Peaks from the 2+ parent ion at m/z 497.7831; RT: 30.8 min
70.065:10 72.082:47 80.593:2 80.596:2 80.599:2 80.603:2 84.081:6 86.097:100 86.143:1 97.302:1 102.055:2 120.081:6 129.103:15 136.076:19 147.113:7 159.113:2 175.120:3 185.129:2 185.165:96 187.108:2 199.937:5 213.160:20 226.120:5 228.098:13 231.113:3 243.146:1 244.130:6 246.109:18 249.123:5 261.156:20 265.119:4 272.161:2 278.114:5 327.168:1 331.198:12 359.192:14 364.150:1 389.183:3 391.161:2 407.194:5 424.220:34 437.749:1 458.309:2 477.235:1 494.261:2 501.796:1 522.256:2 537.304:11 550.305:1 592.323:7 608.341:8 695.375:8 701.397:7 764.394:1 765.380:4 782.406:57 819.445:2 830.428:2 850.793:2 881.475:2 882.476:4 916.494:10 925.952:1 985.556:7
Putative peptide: LVSSAIYNK
Probability: 99%
Molecular formula: C45H75N11O14
Error: +2.2 ppm
Bond coverage: 8 of 8
Protein match: Lysine--tRNA ligase (lysS, A0AAE6IV12)
Residues: 260-268
Order taken from the database: none
Identified fragments:
70.065 10 ?
72.082 47 imm. V
80.593 2 ?
80.596 2 ?
80.599 2 ?
80.603 2 ?
84.081 6 imm. K-NH3
86.097 100 imm. L/I
86.143 1 ?
97.302 1 ?
102.055 2 ?
120.081 6 ?
129.103 15 y1-H2O
136.076 19 imm. Y
147.113 7 y1
159.113 2 int. VS-CO
175.120 3 ?
185.129 2 int. AI
185.165 96 a2
187.108 2 int. VS
199.937 5 ?
213.160 20 b2
226.120 5 ?
228.098 13 int. SSA-H2O
231.113 3 ?
243.146 1 y2-H2O
244.130 6 y2-NH3
246.109 18 int. SSA
249.123 5 ?
261.156 20 y2
265.119 4 ?
272.161 2 int. SAI
278.114 5 int. YN
327.168 1 ?
331.198 12 ?
359.192 14 int. SSAI
364.150 1 ?
389.183 3 ?
391.161 2 ?
407.194 5 y3-NH3
424.220 34 y3
437.749 1 ?
458.309 2 ?
477.235 1 ?
494.261 2 ?
501.796 1 ?
522.256 2 ?
537.304 11 y4
550.305 1 ?
592.323 7 ?
608.341 8 y5
695.375 8 y6
701.397 7 ?
764.394 1 y7-H2O
765.380 4 y7-NH3
782.406 57 y7
819.445 2 ?
830.428 2 ?
850.793 2 ?
881.475 2 y8
882.476 4 ?
916.494 10 ?
925.952 1 ?
985.556 7 ?

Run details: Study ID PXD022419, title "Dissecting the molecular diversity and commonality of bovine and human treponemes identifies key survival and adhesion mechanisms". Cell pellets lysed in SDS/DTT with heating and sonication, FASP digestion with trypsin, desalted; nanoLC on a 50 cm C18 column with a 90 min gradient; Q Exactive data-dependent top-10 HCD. Sample conditions: organism: Treponema phagedenis; material: cell pellet. The peptides result from digestion with trypsin. The data come from Q Exactive.